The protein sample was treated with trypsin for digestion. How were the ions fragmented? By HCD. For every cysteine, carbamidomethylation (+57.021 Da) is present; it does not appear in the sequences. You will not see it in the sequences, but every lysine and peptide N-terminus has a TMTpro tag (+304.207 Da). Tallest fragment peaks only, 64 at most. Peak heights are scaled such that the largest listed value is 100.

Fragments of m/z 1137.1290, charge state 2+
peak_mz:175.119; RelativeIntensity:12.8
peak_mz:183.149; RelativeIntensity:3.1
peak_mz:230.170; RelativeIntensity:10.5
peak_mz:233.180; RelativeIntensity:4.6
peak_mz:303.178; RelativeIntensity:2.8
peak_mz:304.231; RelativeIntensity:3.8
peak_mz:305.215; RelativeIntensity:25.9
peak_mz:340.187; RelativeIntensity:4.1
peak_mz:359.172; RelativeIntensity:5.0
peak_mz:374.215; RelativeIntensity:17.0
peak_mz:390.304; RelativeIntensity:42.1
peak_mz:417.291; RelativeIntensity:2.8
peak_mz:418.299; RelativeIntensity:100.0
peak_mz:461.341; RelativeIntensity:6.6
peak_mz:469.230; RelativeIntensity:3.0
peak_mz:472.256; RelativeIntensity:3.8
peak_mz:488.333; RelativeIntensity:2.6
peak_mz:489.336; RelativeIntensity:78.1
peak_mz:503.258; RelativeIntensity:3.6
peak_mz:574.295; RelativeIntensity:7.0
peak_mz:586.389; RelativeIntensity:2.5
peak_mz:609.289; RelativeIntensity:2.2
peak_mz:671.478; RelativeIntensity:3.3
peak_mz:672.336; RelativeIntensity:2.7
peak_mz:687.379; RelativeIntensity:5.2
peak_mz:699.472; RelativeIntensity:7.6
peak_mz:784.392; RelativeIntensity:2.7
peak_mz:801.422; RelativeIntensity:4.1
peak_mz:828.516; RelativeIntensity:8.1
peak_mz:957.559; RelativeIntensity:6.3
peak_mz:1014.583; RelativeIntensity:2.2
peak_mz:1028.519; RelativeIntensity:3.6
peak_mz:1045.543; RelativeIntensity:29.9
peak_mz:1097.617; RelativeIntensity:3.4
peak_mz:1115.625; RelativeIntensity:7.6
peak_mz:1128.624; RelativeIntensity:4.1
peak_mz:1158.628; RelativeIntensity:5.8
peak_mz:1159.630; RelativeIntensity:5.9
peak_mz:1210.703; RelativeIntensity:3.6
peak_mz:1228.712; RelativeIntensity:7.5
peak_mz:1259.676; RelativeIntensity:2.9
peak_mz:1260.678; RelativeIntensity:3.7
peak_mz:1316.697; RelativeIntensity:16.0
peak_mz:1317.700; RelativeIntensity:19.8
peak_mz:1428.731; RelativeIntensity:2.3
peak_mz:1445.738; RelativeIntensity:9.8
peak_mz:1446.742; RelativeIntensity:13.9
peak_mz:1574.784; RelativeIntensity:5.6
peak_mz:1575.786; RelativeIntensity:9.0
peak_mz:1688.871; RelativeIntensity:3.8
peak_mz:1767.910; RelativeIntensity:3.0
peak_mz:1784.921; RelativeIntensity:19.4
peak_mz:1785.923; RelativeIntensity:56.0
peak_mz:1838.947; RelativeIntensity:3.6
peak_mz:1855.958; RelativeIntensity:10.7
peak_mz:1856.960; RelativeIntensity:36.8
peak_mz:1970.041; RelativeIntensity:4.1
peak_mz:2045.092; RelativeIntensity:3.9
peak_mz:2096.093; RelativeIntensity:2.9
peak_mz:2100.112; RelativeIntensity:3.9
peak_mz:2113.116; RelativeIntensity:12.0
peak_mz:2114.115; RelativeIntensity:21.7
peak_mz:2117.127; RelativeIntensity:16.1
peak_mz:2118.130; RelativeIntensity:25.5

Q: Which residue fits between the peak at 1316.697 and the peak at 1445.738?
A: Observed difference: 129.041. Matching residue: glutamate (E). Residue mass: 129.043.

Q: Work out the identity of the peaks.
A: 175.119 is y1+ +R, 303.178 is y2+ +Q, 374.215 is y3+ +A, 503.258 is y4+ +E, 574.295 is y5+ +A, 687.379 is y6+ +L, 801.422 is y7+ +N, 1045.543 is y9+ +PF, 1158.628 is y10+ +L, 1259.676 is y11+ +T, 1316.697 is y12+ +G, 1445.738 is y13+ +E, 1574.784 is y14+ +E, 1784.921 is y16+ +PL, 1855.958 is y17+ +A, 418.299 is b1+ +I, 489.336 is b2+ +A, 586.389 is b3+ +P, 699.472 is b4+ +L, 828.516 is b5+ +E, 957.559 is b6+ +E, 1014.583 is b7+ +G, 1115.625 is b8+ +T, 1228.712 is b9+ +L, 784.392 is y7-NH3+, 1028.519 is y9-NH3+, 1097.617 is b8-H2O+, 1210.703 is b9-H2O+, 390.304 is a1+, 461.341 is a2+, 671.478 is a4+, 1128.624 is precursor-NH3++, 340.187 is int(PLE), 359.172 is int(PFN), 469.230 is int(PLEE), 472.256 is int(LPFN), 672.336 is int(PFNLAE), 305.215 is intact tag, 1159.630 is y10+ 13C, 1260.678 is y11+ 13C, 1317.700 is y12+ 13C, 1446.742 is y13+ 13C, 1575.786 is y14+ 13C

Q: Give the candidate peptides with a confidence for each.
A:
1. IAPLEEGTLPFNLAEAQR | 0.99

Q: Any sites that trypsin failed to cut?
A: Missed sites: 0.